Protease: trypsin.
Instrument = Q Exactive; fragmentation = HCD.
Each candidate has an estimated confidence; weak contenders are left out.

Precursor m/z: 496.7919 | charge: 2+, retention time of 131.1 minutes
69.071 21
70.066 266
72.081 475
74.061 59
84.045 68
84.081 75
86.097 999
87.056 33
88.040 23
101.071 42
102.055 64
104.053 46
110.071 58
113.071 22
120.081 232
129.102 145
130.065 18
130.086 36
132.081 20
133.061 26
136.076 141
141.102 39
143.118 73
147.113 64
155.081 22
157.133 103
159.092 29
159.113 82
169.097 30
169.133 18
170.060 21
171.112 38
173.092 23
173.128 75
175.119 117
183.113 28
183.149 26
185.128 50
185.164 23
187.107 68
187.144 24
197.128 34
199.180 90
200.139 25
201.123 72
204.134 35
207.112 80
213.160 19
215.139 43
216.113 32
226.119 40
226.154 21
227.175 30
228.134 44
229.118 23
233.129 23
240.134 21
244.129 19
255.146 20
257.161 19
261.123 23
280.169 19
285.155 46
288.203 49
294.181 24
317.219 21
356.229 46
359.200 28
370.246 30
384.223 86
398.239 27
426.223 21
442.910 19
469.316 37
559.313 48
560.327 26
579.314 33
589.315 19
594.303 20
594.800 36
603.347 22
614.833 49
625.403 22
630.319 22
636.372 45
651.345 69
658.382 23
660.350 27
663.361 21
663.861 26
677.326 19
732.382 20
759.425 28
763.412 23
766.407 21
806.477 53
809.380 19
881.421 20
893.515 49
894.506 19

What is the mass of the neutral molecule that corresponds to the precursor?
991.569 Da, where the mass equals 2 times (m/z − 1.00728).

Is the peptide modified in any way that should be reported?
No, none.

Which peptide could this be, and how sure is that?
VSGLTAFVAK, probability 0.99

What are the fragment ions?
86.097 imm(L/I); 72.081 imm(V); 120.081 imm(F); 129.102 y1-H2O; 159.113 a2; 84.081 imm(K-NH3); 201.123 y2-NH3; 187.107 b2; 147.113 y1; 74.061 imm(T); 806.477 y8; 893.515 y9; 636.372 y6; 226.119 b3-H2O; 130.086 y1-NH3; 169.097 b2-H2O; 200.139 y2-H2O; 317.219 y3; 244.129 b3

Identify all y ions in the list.
y1, y3, y6, y8 and y9.

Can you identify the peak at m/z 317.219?
m/z 317.219 corresponds to y3, i.e. the last 3 residues (VAK), charge 1+.

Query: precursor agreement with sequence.
Expected m/z 496.7924; deviation -1.0 ppm.